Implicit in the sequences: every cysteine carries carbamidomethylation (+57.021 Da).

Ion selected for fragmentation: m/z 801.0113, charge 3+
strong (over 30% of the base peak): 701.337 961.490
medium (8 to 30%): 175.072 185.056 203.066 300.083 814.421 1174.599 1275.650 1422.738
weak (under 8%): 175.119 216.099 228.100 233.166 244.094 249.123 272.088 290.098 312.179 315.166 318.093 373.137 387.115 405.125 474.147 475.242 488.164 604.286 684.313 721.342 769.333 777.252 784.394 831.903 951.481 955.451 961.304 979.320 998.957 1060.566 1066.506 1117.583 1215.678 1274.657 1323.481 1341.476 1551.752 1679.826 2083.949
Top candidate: DSDSSDDQEFTGGVFLPEYHR (confidence 99%)
Modifications: none | Calculated monoisotopic mass: 2400.0142 Da | Mass error: -0.9 ppm | Backbone bonds with an ion: 18 of 20 | Protein match: GB1/RHD3-type G domain-containing protein (SEY1, A0A8S8ZF01) | Residues: 270-290 | Taxon: Sordaria macrospora | Neutral mass: 2400.012 Da | Order not fixed by the main ion series: D1-S2
Ions assigned: a2 at 175.072, y1 at 175.119, b2-18 at 185.056, b2 at 203.066, TGG internal at 216.099, DQ internal at 244.094, FT internal at 249.123, a3 at 290.098, b3-18 at 300.083, y2 at 312.179, TGGV internal at 315.166, b3 at 318.093, DQE internal at 373.137, b4-18 at 387.115, b4 at 405.125, b5-18 at 474.147, y3 at 475.242, DDQE internal at 488.164, y4 at 604.286, y5-17 at 684.313, y5 at 701.337, y6 at 814.421, y14-17^2 at 831.903, y16^2 at 955.451, b9-18 at 961.304, y7 at 961.490, b9 at 979.320, y17^2 at 998.957, y8 at 1060.566, y9 at 1117.583, y10 at 1174.599, y11 at 1275.650, b13 at 1341.476, y13 at 1551.752, y14 at 1679.826, y18 at 2083.949

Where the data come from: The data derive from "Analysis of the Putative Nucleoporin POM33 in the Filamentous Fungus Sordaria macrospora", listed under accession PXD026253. This sample is of Sordaria macrospora origin. Mycelium grown 3 d in liquid BMM; anti-TagRFP-T immunoprecipitation on Protein G Dynabeads; SDS-PAGE, lanes cut into 4 pieces, tryptic in-gel digestion, C18 StageTips; nanoLC C18 94 min gradient, Q Exactive HF, top10 HCD DDA; MaxQuant LFQ. Experimental condition: material: mycelium; medium: biomalt maize medium (BMM), liquid; time: 3 days growth; extract: anti-TagRFP-T pulldown, in-gel tryptic digest. The proteins were cleaved with trypsin. Data were collected on Q Exactive HF. These are deconvoluted peaks, so an ion of higher charge, the precursor included, can appear at its 1+ m/z.